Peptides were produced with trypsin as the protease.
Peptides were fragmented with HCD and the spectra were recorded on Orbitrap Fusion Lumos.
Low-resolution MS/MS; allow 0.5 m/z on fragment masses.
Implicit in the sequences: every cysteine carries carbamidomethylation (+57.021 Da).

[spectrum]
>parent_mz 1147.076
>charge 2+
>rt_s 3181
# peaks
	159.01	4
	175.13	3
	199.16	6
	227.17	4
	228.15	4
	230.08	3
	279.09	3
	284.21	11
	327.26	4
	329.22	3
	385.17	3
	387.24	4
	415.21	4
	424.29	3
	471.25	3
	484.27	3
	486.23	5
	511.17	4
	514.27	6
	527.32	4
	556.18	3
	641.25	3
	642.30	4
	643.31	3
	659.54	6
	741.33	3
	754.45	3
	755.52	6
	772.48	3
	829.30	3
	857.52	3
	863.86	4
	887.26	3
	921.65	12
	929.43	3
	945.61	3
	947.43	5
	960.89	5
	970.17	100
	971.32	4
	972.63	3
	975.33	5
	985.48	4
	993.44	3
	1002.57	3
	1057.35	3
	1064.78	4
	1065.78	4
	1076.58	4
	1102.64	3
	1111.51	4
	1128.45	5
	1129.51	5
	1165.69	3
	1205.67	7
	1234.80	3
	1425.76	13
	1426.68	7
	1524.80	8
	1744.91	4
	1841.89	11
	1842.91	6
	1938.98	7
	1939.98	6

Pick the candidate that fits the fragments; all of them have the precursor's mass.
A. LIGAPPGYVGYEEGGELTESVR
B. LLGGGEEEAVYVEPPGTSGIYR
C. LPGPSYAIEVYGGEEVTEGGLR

Answer: A
b and y ions matched: 13 for A, 8 for B and 3 for C.

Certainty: 99%
What each peak is: y1 +R (175.13); y9 (947.43); y10 +E (1076.58); y11 +E (1205.67); y13 +GY (1425.76); y14 +V (1524.80); y16 +GY (1744.91); y17 +P (1841.89); y17²⁺ (921.65); y18 +P (1938.98); y18²⁺ (970.17); b2 +LI (227.17); b3 +G (284.21); y9-H2O (929.43); a2 (199.16); a4 (327.26); a5 (424.29); y13 M+1 (1426.68); y17 M+1 (1842.91); y18 M+1 (1939.98)